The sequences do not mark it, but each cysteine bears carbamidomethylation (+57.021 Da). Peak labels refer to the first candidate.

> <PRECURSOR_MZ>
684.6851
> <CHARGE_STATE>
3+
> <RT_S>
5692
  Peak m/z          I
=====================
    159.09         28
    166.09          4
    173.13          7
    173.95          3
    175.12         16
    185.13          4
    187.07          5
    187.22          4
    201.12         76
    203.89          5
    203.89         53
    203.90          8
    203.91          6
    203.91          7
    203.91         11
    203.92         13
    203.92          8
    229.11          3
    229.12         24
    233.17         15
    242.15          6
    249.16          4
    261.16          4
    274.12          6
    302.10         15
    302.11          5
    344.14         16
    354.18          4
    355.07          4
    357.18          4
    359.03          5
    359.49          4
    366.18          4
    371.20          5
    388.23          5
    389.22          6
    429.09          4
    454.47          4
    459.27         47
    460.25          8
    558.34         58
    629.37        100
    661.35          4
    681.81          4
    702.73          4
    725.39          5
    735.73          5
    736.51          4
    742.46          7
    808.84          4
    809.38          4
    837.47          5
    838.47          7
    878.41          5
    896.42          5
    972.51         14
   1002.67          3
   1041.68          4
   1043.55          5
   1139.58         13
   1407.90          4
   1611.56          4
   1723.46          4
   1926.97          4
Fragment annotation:
| m/z | ion |
|---|---|
| 175.12 | y1 +R |
| 388.23 | y3 +NV |
| 459.27 | y4 +A |
| 558.34 | y5 +V |
| 629.37 | y6 +A |
| 742.46 | y7 +I |
| 972.51 | y9 +DD |
| 1043.55 | y10 +A |
| 261.16 | b2 +FL |
| 389.22 | b3 +Q |
| 460.25 | b4 +A |
| 809.38 | b7 +FSD |
| 896.42 | b8 +S |
| 371.20 | b3-H2O |
| 878.41 | b8-H2O |
| 233.17 | a2 |
| 173.13 | internal SL-CO |
| 185.13 | internal LA |
| 187.07 | internal AD |
| 201.12 | internal SL |
| 229.12 | internal DI |
| 242.15 | internal LQ |
| 302.10 | internal ADD |
| 344.14 | internal DDI |
Top hit: FLQAFSDSLADDIAVANVR
Probability correct: 0.99
Modifications: none; Formula: C91H142N24O30; Calculated monoisotopic mass: 2051.0324 Da; Error: +0.5 ppm; Bonds covered: 13 of 18; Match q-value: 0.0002; Order not fixed by the main ion series: F1-L2, F5-D7, N17-V18

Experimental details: Proteolysis was carried out with trypsin. Measurements were performed with Q Exactive as the instrument.